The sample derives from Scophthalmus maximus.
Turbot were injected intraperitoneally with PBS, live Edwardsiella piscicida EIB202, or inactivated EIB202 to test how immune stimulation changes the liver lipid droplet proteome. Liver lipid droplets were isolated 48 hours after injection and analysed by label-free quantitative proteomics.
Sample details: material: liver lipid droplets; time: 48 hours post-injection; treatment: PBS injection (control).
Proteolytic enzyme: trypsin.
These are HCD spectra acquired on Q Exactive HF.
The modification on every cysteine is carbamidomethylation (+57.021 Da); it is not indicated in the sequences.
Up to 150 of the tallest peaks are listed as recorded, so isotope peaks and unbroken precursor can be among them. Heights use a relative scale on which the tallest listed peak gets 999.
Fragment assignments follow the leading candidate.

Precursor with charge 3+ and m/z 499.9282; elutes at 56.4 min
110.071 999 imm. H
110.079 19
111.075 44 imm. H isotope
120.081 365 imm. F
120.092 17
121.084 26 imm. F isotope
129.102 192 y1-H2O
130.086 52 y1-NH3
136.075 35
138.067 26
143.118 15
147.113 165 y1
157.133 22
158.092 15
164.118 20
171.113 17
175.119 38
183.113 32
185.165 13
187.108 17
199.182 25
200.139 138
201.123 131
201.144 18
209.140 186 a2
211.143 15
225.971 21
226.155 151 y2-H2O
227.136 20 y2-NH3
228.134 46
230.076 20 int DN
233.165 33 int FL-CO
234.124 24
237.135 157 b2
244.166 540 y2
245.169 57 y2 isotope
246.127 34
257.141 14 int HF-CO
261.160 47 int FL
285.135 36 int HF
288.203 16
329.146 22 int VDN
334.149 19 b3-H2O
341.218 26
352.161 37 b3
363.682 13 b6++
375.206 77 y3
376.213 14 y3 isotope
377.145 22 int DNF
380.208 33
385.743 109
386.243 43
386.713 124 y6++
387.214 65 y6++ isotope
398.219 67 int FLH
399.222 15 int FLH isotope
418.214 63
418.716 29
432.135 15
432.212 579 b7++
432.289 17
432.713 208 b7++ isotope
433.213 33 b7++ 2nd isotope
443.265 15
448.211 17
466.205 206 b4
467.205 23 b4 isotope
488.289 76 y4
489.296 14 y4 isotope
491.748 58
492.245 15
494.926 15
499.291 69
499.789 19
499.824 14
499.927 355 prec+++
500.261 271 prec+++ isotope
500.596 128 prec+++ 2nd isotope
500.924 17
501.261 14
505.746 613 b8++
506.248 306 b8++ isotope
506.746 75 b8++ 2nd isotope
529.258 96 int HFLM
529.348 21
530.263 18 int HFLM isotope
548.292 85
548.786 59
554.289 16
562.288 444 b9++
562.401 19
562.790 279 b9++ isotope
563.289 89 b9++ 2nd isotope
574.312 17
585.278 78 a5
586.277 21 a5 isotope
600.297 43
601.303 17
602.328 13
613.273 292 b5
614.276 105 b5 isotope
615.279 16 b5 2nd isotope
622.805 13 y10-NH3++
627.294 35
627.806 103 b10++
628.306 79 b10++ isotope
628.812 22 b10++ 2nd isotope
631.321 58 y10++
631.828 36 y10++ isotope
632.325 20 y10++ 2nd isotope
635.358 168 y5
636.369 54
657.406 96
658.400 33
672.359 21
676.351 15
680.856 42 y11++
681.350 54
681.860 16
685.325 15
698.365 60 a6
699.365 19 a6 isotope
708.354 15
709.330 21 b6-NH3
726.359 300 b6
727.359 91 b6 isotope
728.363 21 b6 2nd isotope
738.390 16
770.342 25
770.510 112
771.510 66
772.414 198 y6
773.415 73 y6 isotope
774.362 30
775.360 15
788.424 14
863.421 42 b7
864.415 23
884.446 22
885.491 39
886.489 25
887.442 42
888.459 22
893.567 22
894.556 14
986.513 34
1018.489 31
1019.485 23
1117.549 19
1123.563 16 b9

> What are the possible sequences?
{"HVDNFLHFLMPK": "high, 99%"}